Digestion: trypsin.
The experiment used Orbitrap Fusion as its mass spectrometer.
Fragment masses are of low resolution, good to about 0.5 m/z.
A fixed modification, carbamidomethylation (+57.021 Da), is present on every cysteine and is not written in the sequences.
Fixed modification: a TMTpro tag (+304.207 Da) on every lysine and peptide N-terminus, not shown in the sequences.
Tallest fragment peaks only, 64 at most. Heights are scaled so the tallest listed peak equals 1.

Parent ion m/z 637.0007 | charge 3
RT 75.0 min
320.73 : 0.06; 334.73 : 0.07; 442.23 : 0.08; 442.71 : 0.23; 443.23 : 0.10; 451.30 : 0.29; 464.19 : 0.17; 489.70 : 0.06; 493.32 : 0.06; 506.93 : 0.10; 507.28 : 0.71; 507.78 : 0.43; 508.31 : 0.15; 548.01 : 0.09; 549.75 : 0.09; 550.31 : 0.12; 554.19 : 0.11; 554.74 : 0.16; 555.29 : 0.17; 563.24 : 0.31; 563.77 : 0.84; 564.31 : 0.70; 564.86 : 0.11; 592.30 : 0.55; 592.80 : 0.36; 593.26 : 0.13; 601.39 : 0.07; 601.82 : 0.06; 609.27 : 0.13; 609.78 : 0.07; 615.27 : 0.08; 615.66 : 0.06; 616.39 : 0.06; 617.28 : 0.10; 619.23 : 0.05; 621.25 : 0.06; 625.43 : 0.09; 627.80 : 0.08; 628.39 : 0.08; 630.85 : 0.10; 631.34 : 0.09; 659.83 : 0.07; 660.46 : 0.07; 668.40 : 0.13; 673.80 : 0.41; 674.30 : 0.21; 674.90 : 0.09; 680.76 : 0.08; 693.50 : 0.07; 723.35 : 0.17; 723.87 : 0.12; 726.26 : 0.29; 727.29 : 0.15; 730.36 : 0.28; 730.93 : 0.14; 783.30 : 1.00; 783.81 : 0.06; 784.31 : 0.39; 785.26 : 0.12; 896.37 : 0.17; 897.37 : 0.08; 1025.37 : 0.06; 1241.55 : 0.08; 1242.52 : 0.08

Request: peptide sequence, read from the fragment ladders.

With m/z 637.0007 and charge 3+, the precursor has a neutral mass of 1907.980 Da.

y series, read from the C-terminus, starting from water plus a proton (19.018):
y? 464.19: +445.17 = a gap, not read here
y? 563.24: +99.05 = V
y? 726.26: +163.02 = Y
y? 783.30: +57.04 = G
y? 896.37: +113.07 = L/I
y? 1025.37: +129.00 = E
y? 1241.55: +216.18 = a gap, perhaps D + T, or E + S
Last y ion to whole peptide (MH+): 667.44 = a gap, not read here

b series, N-terminal residue first, counted from a proton (1.007):
b1 442.23: +441.22 = H with the terminal +304.21
b2 555.29: +113.06 = L/I
b3 668.40: +113.11 = L/I

Result: HLL{216.18}ELGYV{445.17}, incomplete where a mass is shown. L is written for L/I.

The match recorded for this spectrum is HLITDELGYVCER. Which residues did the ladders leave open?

216.18: TD, 216.075 by calculation
445.17: C[Carbamidomethyl]ER, 445.174 by calculation
Peptide mass: 1907.974 Da (calculated).

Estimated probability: 0.99
Fragment ions:
334.73 → b3^2
442.23 → b1
442.71 → b5^2
464.19 → y3
507.28 → b6^2
554.74 → b7-H2O^2
555.29 → b2
563.24 → y4
563.77 → b7^2
592.30 → b8^2
621.25 → y10^2
631.34 → precursor-H2O^3
668.40 → b3
673.80 → b9^2
723.35 → b10^2
726.26 → y5
727.29 → y5 isotope
783.30 → y6
896.37 → y7
897.37 → y7 isotope
1025.37 → y8
1241.55 → y10